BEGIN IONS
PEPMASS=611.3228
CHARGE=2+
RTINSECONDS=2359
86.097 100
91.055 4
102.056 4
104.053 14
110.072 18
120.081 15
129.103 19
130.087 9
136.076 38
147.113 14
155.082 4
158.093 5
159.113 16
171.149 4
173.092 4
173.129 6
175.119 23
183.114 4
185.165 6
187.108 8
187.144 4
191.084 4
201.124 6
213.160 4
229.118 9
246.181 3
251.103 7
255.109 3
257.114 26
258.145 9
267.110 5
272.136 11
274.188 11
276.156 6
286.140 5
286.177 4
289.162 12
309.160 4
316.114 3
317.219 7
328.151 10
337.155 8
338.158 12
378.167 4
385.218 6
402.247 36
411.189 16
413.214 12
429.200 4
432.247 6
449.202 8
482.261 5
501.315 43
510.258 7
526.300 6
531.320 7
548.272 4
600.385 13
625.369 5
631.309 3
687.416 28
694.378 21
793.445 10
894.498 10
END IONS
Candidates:
#1 (fo)-DLATVYVDAVK [0.85]
PTMs: formylation on the N-terminus
Mass error: +1.8 ppm
Bonds covered: 9 of 10
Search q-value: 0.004
Precursor neutral mass: 1220.631 Da
Residues whose order the peaks leave open: D1-L2
Explained peaks: {"Imm-L/I": 86.10, "y1-H2O+": 129.10, "y1-NH3+": 130.09, "Imm-Y": 136.08, "y1+": 147.11, "int(AT-H2O)": 155.08, "int(AT)": 173.09, "int(TV-CO)": 173.13, "int(TV-H2O)": 183.11, "int(TV)": 201.12, "a2+": 229.12, "y2+": 246.18, "b2+": 257.11, "int(VDA)": 286.14, "int(LAT)": 286.18, "y3+": 317.22, "b3+": 328.15, "int(YVD)": 378.17, "b4-H2O+": 411.19, "b4+": 429.20, "y4+": 432.25, "int(YVDA)": 449.20, "b5-H2O+": 510.26, "y5+": 531.32, "y6+": 694.38, "y7+": 793.45, "y8+": 894.50}

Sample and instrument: Sample species: Ursus arctos arctos. Recorded for this sample: material: blood plasma (EDTA); extract: 50K MWCO filter permeate. Peptides were produced with trypsin as the protease. Which instrument and fragmentation? Q Exactive HF and HCD.